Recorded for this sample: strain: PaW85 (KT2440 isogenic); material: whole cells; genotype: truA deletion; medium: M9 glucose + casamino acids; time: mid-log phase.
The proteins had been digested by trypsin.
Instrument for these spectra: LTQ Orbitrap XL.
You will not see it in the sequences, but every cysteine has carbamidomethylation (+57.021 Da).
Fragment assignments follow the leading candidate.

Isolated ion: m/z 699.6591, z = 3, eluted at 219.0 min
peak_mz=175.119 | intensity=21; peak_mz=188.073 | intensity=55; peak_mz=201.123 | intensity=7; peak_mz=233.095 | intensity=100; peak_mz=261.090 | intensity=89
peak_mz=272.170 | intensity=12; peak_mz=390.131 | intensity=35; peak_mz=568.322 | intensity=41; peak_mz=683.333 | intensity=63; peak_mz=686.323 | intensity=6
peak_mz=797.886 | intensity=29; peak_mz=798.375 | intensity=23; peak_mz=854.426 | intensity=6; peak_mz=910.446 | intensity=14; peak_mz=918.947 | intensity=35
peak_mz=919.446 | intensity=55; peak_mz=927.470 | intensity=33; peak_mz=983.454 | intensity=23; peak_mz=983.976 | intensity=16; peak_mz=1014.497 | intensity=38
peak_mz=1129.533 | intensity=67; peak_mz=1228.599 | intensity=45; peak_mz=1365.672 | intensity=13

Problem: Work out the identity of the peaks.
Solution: 175.119 -> y1 +R; 568.322 -> y4 +FVF; 927.470 -> y7 +PFD; 1014.497 -> y8 +S; 1129.533 -> y9 +D; 1228.599 -> y10 +V; 1365.672 -> y11 +H; 683.333 -> y11++; 797.886 -> y14++ +SAA; 854.426 -> y15++ +L; 918.947 -> y16++ +E; 261.090 -> b2 +ME; 390.131 -> b3 +E; 910.446 -> y7-NH3; 233.095 -> a2; 201.123 -> internal LS; 919.446 -> y16++ M+1

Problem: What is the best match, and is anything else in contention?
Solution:
  MEELSAAHVDSPFDFVFR (probable, 90%)

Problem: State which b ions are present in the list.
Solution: b2 and b3.